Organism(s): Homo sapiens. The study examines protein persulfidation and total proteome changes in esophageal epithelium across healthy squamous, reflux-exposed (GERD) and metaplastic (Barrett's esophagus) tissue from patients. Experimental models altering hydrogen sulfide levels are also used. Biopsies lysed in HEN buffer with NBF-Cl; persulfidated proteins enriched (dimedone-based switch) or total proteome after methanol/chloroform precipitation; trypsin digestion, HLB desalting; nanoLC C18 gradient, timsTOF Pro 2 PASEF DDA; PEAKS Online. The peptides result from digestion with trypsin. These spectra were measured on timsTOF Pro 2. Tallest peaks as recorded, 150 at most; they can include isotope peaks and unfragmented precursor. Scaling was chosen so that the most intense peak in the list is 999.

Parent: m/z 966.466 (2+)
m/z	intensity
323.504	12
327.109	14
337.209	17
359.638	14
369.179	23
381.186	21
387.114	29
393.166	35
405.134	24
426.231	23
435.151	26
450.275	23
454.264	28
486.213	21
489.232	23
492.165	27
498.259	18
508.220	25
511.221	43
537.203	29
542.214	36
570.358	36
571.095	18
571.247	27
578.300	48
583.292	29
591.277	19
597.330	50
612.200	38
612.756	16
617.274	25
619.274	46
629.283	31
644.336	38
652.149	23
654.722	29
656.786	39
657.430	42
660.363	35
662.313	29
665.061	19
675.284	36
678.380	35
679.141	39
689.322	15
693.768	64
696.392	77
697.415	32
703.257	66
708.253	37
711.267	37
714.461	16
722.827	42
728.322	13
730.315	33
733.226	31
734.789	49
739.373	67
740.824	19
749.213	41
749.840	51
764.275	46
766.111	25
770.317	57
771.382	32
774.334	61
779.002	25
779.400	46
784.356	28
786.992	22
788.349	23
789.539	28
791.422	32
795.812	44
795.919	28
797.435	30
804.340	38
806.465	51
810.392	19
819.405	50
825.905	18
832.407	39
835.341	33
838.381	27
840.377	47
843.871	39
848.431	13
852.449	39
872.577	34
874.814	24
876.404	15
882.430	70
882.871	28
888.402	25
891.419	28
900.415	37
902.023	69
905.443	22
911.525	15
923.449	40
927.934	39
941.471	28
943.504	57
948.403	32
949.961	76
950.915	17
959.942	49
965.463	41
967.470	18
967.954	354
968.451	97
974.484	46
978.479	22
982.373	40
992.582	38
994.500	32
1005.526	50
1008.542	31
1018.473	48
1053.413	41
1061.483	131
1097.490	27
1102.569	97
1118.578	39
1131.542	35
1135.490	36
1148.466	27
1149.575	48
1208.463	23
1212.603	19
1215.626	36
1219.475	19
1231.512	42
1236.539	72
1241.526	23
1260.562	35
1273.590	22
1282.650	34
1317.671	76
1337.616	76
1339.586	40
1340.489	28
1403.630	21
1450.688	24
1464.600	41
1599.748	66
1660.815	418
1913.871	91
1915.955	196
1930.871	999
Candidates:
  GDVPILTTEDDM(ox)VSQPAK - low, 60%
Observed mass: 1930.917 Da
Labelled peaks:
369.18	b(4)
426.23	y(4)-NH3
678.38	b(7)-H2O
696.39	b(7)
797.44	b(8)
891.42	y(8)
1135.49	y(10)
1236.54	y(11)
1273.59	y(12)-CH4SO
1450.69	y(13)
1660.82	y(15)